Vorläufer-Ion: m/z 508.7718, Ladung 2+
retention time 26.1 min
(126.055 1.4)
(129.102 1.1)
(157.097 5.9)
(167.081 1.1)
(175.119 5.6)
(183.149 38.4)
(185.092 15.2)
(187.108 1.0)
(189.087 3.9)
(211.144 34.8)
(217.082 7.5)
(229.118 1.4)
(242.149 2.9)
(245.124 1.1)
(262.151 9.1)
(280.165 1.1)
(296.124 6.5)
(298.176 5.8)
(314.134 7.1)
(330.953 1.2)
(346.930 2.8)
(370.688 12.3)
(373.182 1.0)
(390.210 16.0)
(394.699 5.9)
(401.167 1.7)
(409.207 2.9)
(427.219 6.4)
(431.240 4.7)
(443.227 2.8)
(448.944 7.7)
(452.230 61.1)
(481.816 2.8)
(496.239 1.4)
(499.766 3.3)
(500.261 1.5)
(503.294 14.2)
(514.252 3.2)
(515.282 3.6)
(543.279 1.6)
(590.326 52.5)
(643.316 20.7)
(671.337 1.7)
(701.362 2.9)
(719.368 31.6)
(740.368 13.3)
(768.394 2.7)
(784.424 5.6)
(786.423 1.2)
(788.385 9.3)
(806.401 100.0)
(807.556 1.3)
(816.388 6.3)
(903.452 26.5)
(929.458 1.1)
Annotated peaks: y1 = 175.119, y2 = 262.151, y3 = 390.210, y4 = 503.294, y5 = 590.326, y6 = 719.368, y7 = 806.401, y8 = 903.452, y8^2 = 452.230, b2 = 211.144, b3 = 298.176, b4 = 427.219, b5 = 514.252, y2-17 = 245.124, y3-17 = 373.182, y6-18 = 701.362, y7-18 = 788.385, y7-18^2 = 394.699, y8-18^2 = 443.227, b3-18 = 280.165, b4-18 = 409.207, b5-18 = 496.239, a2 = 183.149, precursor-18^2 = 499.766, precursor-17^2 = 500.261, PS-28 internal = 157.097, PS-18 internal = 167.081, PS internal = 185.092, SE-28 internal = 189.087, SE internal = 217.082, LQ internal = 242.149, PSE-18 internal = 296.124, PSE internal = 314.134, PSES internal = 401.167
Top hit: LPSESLQSR
P(correct): 99%
PTMs: none
Calculated mass: 1015.5298 Da
Precursor error: -0.8 ppm
Order not shown by the fragments: none

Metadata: The sample originates from Homo sapiens. The digestion used trypsin. Peptide fragmentation: HCD.